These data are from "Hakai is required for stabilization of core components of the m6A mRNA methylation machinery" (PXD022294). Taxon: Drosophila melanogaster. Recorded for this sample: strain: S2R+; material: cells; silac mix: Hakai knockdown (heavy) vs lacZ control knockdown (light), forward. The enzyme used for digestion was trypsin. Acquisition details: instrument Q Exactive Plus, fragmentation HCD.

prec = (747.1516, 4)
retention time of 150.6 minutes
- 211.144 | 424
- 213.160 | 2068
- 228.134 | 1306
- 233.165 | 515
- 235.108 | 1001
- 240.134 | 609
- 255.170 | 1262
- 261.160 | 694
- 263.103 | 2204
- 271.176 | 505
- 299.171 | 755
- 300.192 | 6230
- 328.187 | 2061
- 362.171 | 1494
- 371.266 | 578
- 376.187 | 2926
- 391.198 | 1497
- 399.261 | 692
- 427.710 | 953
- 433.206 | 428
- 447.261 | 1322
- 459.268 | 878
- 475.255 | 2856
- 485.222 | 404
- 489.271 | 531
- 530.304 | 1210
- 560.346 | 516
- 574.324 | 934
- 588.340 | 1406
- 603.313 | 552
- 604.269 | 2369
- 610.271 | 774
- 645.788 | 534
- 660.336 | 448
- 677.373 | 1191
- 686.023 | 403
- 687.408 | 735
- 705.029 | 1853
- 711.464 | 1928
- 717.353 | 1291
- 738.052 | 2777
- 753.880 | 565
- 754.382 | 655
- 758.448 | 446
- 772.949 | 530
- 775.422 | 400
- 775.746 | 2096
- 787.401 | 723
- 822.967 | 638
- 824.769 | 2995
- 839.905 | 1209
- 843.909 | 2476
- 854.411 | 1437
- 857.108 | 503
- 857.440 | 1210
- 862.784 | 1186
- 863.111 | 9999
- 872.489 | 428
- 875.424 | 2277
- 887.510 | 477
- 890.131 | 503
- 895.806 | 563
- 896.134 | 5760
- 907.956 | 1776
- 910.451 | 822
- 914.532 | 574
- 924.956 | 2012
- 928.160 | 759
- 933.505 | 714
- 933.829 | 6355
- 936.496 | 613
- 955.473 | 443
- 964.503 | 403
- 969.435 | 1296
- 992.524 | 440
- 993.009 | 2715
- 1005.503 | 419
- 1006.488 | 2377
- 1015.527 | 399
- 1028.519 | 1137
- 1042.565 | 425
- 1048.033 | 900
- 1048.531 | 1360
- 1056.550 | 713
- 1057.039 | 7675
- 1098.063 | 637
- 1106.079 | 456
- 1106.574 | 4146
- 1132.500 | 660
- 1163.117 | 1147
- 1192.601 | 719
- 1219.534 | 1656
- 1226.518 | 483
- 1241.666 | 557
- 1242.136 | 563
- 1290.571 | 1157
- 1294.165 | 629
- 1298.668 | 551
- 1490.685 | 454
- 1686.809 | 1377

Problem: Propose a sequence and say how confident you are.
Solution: SVLVDFLVGAGIKPVSIASYN[+0.9840]HLGNNDGK (99%)

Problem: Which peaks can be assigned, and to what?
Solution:
mz,ion
213.160,int(VL)
228.134,int(VGA)
233.165,int(FL-CO)
235.108,int(DF-CO)
261.160,int(FL)
263.103,int(DF)
299.171,int(GAGI)
300.192,b3
328.187,int(LVD)
362.171,int(VDF)
371.266,a4
376.187,int(DFL)
399.261,b4
427.710,y8++
433.206,y4
475.255,int(LVDF)
485.222,y9++
604.269,y6
610.271,y11++
645.788,y12++
686.023,y20+++
705.029,y21+++
717.353,y7
738.052,y22+++
775.746,y23+++
824.769,y24+++
843.909,y16++
854.411,y8
863.111,y25+++
896.134,y26+++
907.956,y17++
928.160,b27+++
933.829,y27+++
964.503,y18++
969.435,y9
993.009,y19++
1028.519,y20++
1048.033,y21-H2O++
1048.531,y21-NH3++
1057.039,y21++
1098.063,y22-NH3++
1106.574,y22++
1132.500,y10
1163.117,y23++
1219.534,y11
1290.571,y12
1294.165,y25++
1490.685,y14
1686.809,y16

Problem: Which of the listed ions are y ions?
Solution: y4, y6, y7, y8, y9, y10, y11, y12, y14, y16, y17, y18, y19, y20, y21, y22, y23, y24, y25, y26 and y27.

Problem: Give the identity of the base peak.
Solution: The ion y25+++ gives the peak at m/z 863.111; it corresponds to the last 25 residues (DFLVGAGIKPVSIASYNHLGNNDGK), charge 3+.

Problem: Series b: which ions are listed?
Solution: b3, b4 and b27.